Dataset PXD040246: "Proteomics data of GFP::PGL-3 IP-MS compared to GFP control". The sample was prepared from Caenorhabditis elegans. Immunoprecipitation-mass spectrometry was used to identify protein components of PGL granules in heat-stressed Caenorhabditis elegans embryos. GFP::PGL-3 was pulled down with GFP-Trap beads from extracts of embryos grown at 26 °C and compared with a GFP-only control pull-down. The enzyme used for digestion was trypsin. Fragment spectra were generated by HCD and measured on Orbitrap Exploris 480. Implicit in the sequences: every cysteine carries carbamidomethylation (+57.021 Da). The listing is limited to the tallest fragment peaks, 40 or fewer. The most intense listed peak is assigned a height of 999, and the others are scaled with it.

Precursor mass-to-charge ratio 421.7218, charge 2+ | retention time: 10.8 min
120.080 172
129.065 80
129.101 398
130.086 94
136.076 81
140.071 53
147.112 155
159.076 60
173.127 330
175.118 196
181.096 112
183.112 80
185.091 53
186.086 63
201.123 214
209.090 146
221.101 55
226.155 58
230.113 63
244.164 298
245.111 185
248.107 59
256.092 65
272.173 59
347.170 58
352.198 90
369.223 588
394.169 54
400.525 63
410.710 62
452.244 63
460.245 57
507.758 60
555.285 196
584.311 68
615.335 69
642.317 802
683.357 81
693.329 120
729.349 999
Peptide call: ISSGEPPR
Reliability: firm
Theoretical neutral mass: 841.4294 Da
Matched intensity: 54%
Cleavages seen: 6 of 7
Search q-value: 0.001
Source protein: RRM domain-containing protein (hrpf-2, Q8MXR2)
Species: Caenorhabditis elegans
Neutral mass: 841.429 Da
Order not fixed by the main ion series: G4-E5
Peak labels:
m/z 173.13: a2+
m/z 175.12: y1+
m/z 183.11: b2-H2O+
m/z 201.12: b2+
m/z 272.17: y2+
m/z 352.20: y3-NH3+
m/z 369.22: y3+
m/z 555.29: y5+
m/z 642.32: y6+
m/z 729.35: y7+